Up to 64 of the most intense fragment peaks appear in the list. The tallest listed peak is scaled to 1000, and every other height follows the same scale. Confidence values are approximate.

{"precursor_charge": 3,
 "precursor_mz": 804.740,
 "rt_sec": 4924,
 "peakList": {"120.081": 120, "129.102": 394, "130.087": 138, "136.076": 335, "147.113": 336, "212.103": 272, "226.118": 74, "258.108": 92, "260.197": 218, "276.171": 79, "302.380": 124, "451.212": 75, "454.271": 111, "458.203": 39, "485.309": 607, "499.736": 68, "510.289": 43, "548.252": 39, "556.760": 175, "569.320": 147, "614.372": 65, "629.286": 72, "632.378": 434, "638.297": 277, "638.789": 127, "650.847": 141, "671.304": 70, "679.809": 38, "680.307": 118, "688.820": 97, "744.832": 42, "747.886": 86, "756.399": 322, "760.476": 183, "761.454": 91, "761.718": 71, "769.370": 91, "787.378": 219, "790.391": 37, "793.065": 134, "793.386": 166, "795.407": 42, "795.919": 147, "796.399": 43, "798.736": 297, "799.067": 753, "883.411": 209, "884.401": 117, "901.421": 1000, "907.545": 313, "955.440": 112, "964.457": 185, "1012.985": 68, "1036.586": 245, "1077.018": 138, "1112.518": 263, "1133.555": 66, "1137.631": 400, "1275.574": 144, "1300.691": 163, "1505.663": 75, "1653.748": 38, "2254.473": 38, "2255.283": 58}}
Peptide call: EQIREMNPNYTEFKFPQIK
Match confidence: 0.99
Modified residues: none
Formula: C109H166N28O32S
Calculated mass: 2411.1944 Da
Residues the ladder does not order: E1-Q2, I3-M6
Explained peaks:
901.42  b7
799.07  precursor-NH3^3+
485.31  y4
632.38  y5
1137.63  y9
129.10  y1-H2O
147.11  y1
136.08  Imm-Y
756.40  y12^2+
907.55  y7
798.74  precursor-H2O^3+
638.30  b10^2+
212.10  internal NP
1112.52  b9
1036.59  y8
787.38  b6
260.20  y2
883.41  b7-H2O
964.46  b15^2+
760.48  y6
556.76  b9^2+
1300.69  y10
569.32  y9^2+
1275.57  b10
650.85  y10^2+
130.09  y1-NH3
1077.02  b17^2+
120.08  Imm-F
680.31  b11-NH3^2+
884.40  b7-NH3
955.44  b15-H2O^2+
454.27  y7^2+
688.82  b11^2+
258.11  b2
769.37  b6-H2O
747.89  y12-NH3^2+
276.17  internal FK
451.21  b7^2+
1505.66  b12
226.12  internal PQ
629.29  b10-H2O^2+
499.74  b8^2+
1012.99  b16^2+
1133.56  b18^2+
510.29  y8-NH3^2+
744.83  b12-NH3^2+
548.25  b9-NH3^2+
679.81  b11-H2O^2+

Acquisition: The origin of the sample is Homo sapiens. Recorded for this sample: material: cultured breast cancer cells. Proteins were cut into peptides with trypsin. The spectra were recorded with HCD fragmentation.